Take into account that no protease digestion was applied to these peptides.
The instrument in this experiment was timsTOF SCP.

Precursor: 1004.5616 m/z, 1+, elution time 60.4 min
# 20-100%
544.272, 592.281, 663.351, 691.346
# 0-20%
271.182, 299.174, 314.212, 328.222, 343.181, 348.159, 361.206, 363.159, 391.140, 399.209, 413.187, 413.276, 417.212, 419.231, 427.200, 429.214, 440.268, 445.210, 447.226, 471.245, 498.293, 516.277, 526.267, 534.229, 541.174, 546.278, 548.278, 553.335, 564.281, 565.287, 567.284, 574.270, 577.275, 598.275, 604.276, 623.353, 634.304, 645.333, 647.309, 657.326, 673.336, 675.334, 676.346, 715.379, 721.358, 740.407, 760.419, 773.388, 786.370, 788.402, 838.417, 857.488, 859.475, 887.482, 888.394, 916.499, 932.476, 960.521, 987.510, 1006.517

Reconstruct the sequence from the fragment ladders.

The precursor appears at m/z 1004.5616 with charge 1+; its neutral mass is 1003.554 Da.

y ladder from the C-terminus, baseline water + proton = 19.018:
y? 314.212: +295.194 = unidentified residues
y? 413.276: +99.064 = V
y? 760.419: +347.143 = unidentified residues
y? 857.488: +97.069 = P
End of the y ladder to MH+: 147.07 = F

The b series is read from the N-terminus and starts from a proton (1.007):
b? 429.214: +428.207 = unidentified residues
b? 592.281: +163.067 = Y
b? 691.346: +99.065 = V
b? 788.402: +97.056 = P
b? 887.482: +99.080 = V
Last b -> MH+ - H2O (whole peptide): 99.07 = V

b 429.214 plus y 760.419 differs from the neutral mass plus two protons by 184.06 = unidentified residues

What the steps support is FP(184.06 Da)YVPVV; they leave the rest open.

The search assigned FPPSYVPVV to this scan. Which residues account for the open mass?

The gap of 184.06 is PS, calculated 184.085.
Its calculated mass is 1003.538 Da, and the precursor gives 1003.554.

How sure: near certain
Fragment annotation:
- y3, 314.21
- PSY internal, 348.16
- y4, 413.28
- b4, 429.21
- PPSY internal, 445.21
- PSYV internal, 447.23
- PPSYV internal, 544.27
- a5, 564.28
- b5-H2O, 574.27
- b5, 592.28
- y6, 663.35
- b6-H2O, 673.34
- b6, 691.35
- y7, 760.42
- b7, 788.40
- y8, 857.49
- a8, 859.48
- b8, 887.48
- precursor-NH3, 987.51